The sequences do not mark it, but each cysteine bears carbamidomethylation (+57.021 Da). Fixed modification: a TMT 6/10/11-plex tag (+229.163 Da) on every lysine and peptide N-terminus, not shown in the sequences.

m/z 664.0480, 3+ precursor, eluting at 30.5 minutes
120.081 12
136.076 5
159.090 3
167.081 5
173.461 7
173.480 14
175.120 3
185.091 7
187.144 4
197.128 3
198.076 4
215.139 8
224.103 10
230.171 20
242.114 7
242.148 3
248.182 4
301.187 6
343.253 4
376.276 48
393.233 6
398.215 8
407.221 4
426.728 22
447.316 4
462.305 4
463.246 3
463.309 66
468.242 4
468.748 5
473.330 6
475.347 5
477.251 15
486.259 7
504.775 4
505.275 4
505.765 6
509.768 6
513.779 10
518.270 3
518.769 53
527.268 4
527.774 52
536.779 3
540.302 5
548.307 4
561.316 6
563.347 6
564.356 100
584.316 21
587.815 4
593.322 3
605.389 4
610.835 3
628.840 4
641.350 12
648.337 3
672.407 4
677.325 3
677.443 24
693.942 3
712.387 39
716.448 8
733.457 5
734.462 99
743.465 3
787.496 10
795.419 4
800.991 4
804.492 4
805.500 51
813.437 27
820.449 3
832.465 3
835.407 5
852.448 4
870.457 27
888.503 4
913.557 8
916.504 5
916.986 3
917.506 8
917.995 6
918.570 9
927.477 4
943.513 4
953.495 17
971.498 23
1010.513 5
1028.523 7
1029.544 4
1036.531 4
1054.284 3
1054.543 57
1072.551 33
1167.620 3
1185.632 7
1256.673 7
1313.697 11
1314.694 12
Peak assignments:
| m/z | ion |
|---|---|
| 376.276 | y1 +K |
| 463.309 | y2 +S |
| 564.356 | y3 +T |
| 677.443 | y4 +L |
| 734.462 | y5 +G |
| 805.500 | y6 +A |
| 393.233 | b1 +Y |
| 540.302 | b2 +F |
| 641.350 | b3 +T |
| 712.387 | b4 +A |
| 813.437 | b5 +T |
| 870.457 | b6 +G |
| 971.498 | b7 +T |
| 1072.551 | b8 +T |
| 1185.632 | b9 +L |
| 1256.673 | b10 +A |
| 1313.697 | b11 +G |
| 716.448 | y5-H2O |
| 787.496 | y6-H2O |
| 795.419 | b5-H2O |
| 852.448 | b6-H2O |
| 953.495 | b7-H2O |
| 1054.543 | b8-H2O |
| 1167.620 | b9-H2O |
| 943.513 | a7 |
| 187.144 | int. TL-CO |
| 197.128 | int. TL-H2O |
| 215.139 | int. TL |
| 242.148 | int. LAG |
| 120.081 | immonium F |
| 136.076 | immonium Y |
| 230.171 | cleaved tag |
| 1314.694 | b11 isotope |
Best hit: YFTATGTTLAGLTSK, 99%
Mods: only the fixed ones
Chemical formula: C85[13C]8H150N18[15N]2O27
Calculated mass: 1989.1188 Da
Bond coverage: 14 of 14
Source protein: FAS1 domain-containing protein (CHLRE_02g095130v5, A0A2K3E1V7)
Position in protein: 100-114
Observed mass: 1989.122 Da
Order not shown by the fragments: none

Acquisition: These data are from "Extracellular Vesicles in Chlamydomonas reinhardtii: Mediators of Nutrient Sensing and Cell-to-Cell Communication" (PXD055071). Sample: Chlamydomonas reinhardtii. Sample conditions: material: extracellular vesicles from culture medium. The peptides come from proteins digested with trypsin. Run on Orbitrap Fusion, fragmented with HCD.